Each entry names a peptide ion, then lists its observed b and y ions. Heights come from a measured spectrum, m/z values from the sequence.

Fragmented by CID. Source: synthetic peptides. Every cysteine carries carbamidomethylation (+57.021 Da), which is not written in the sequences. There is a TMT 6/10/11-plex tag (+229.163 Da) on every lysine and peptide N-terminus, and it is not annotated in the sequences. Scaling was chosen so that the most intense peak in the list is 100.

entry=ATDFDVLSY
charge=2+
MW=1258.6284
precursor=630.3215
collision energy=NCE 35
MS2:
182.081 = 3 (y1),
269.113 = 50 (y2),
382.197 = 20 (y3),
481.266 = 3 (y4),
517.282 = 17 (b3),
779.377 = 13 (b5),
878.446 = 73 (b6),
991.530 = 100 (b7),
1078.562 = 10 (b8)

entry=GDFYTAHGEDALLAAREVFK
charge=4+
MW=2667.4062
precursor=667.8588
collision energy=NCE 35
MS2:
376.276 = 6 (y1),
402.219 = 8 (b2),
487.959 = 1 (y11^3+),
489.800 = 2 (y6^2+),
511.251 = 11 (b7^2+),
523.344 = 7 (y2),
525.319 = 5 (y7^2+),
530.973 = 1 (y12^3+),
539.761 = 6 (b8^2+),
549.287 = 7 (b3),
549.980 = 2 (y13^3+),
581.861 = 8 (y8^2+),
595.667 = 20 (y14^3+),
604.283 = 9 (b9^2+),
619.346 = 6 (y15^3+),
622.413 = 5 (y3),
638.403 = 8 (y9^2+),
639.993 = 5 (b16^3+),
653.028 = 9 (y16^3+),
673.922 = 9 (y10^2+),
683.008 = 3 (b17^3+),
697.315 = 10 (b11^2+),
707.383 = 2 (y17^3+),
712.350 = 7 (b4),
716.030 = 3 (b18^3+),
731.435 = 19 (y11^2+),
751.455 = 4 (y4),
753.857 = 4 (b12^2+),
756.406 = 11 (y18^3+),
765.053 = 4 (b19^3+),
795.956 = 22 (y12^2+),
810.399 = 4 (b13^2+),
813.398 = 11 (b5),
824.467 = 100 (y13^2+),
845.917 = 2 (b14^2+),
881.436 = 1 (b15^2+),
884.435 = 28 (b6),
892.996 = 25 (y14^2+),
928.515 = 5 (y15^2+),
978.593 = 2 (y6)

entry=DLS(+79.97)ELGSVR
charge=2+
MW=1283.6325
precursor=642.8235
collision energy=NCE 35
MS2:
266.166 = 1 (y5^2+),
274.187 = 10 (y2),
330.687 = 1 (y6^2+),
345.197 = 51 (b1),
361.219 = 16 (y3),
414.187 = 6 (y7^2+),
418.241 = 62 (y4),
458.281 = 25 (b2),
470.729 = 4 (y8^2+),
531.325 = 100 (y5),
625.280 = 36 (b3),
660.367 = 83 (y6),
754.322 = 14 (b4),
827.366 = 15 (y7),
867.406 = 43 (b5),
924.428 = 13 (b6),
940.450 = 19 (y8),
1011.460 = 7 (b7),
1110.528 = 11 (b8)

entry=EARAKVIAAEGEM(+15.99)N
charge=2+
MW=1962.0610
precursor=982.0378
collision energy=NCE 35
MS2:
359.213 = 3 (b1),
466.160 = 1 (y4),
586.351 = 4 (b3),
613.903 = 11 (b7^2+),
649.421 = 10 (b8^2+),
657.388 = 1 (b4),
666.240 = 2 (y6),
684.940 = 23 (b9^2+),
737.277 = 4 (y7),
749.461 = 100 (b10^2+),
767.416 = 1 (y12^2+),
777.972 = 15 (b11^2+),
802.935 = 23 (y13^2+),
842.493 = 54 (b12^2+),
850.361 = 4 (y8),
916.011 = 31 (b13^2+),
949.430 = 11 (y9),
1014.646 = 5 (b5),
1113.714 = 8 (b6),
1226.798 = 14 (b7),
1297.836 = 10 (b8),
1368.873 = 7 (b9),
1377.724 = 2 (y11),
1497.915 = 4 (b10),
1554.937 = 2 (b11),
1604.863 = 1 (y13),
1683.979 = 3 (b12)

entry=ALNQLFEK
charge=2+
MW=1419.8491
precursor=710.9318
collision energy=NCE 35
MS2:
301.207 = 52 (b1),
376.276 = 73 (y1),
383.239 = 1 (y4^2+),
414.291 = 48 (b2),
505.318 = 51 (y2),
528.334 = 47 (b3),
560.832 = 5 (y7^2+),
652.387 = 100 (y3),
656.393 = 82 (b4),
765.471 = 65 (y4),
769.477 = 64 (b5),
893.529 = 26 (y5),
916.545 = 53 (b6),
1007.572 = 75 (y6),
1045.588 = 72 (b7),
1120.656 = 57 (y7)

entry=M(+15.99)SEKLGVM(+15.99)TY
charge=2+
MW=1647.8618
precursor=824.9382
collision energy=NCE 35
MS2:
283.129 = 3 (y2),
377.206 = 11 (b1),
430.164 = 7 (y3),
464.238 = 4 (b2),
529.233 = 42 (y4),
532.315 = 35 (b5^2+),
560.825 = 42 (b6^2+),
586.254 = 6 (y5),
593.280 = 25 (b3),
610.360 = 100 (b7^2+),
636.839 = 2 (y9^2+),
683.877 = 80 (b8^2+),
699.338 = 7 (y6),
734.401 = 85 (b9^2+),
950.538 = 17 (b4),
1056.596 = 46 (y7),
1063.622 = 22 (b5),
1120.644 = 8 (b6),
1185.639 = 9 (y8),
1219.712 = 22 (b7),
1272.671 = 32 (y9),
1366.747 = 5 (b8)